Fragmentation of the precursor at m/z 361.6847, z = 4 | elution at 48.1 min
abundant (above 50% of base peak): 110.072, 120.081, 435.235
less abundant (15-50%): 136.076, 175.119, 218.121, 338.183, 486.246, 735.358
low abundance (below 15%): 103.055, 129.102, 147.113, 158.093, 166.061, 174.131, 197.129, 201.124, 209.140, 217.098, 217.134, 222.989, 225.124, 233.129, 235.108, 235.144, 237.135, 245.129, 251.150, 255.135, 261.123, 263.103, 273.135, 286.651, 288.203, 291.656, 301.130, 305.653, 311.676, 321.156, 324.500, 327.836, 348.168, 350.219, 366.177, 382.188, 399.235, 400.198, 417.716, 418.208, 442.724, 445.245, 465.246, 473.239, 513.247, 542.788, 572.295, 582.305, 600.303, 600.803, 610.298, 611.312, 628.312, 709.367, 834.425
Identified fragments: 175.119 = y1+ +R, 338.183 = y2+ +Y, 435.235 = y3+ +P, 218.121 = y3++, 572.295 = y4+ +H, 286.651 = y4++, 735.358 = y5+ +Y, 834.425 = y6+ +V, 417.716 = y6++, 486.246 = y7++ +H, 324.500 = y7+++, 542.788 = y8++ +I, 600.303 = y9++ +D, 245.129 = b2+ +PF, 473.239 = b4+ +DI, 610.298 = b5+ +H, 305.653 = b5++, 709.367 = b6+ +V, 158.093 = y1-NH3+, 321.156 = y2-NH3+, 418.208 = y3-NH3+, 217.134 = a2+, 445.245 = a4+, 582.305 = a5+, 209.140 = internal-HV-CO, 233.129 = internal-PY-CO, 235.108 = internal-FD-CO, 237.135 = internal-HV, 251.150 = internal-IH, 261.123 = internal-PY, 263.103 = internal-FD, 273.135 = internal-YH-CO, 301.130 = internal-YH, 350.219 = internal-IHV, 366.177 = internal-DIH, 400.198 = internal-HVY, 465.246 = internal-DIHV, 513.247 = internal-FDIH, 110.072 = imm H, 120.081 = imm F, 136.076 = imm Y, 600.803 = y9++ M+1
Leading candidate: PFDIHVYHPYR
Match probability: 0.99
Molecular formula: C70H94N18O16; Matched intensity: 84%; Source protein: Low-density lipoprotein receptor-related protein 2 (LRP2, P98164); Taxon: Homo sapiens; Precursor neutral mass: 1442.710 Da

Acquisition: Species: Homo sapiens. Conditions of this sample: material: kidney tissue; method: LC-MS/MS, Q Exactive HF. Digestion of the proteins employed trypsin. MS/MS fragmentation: HCD.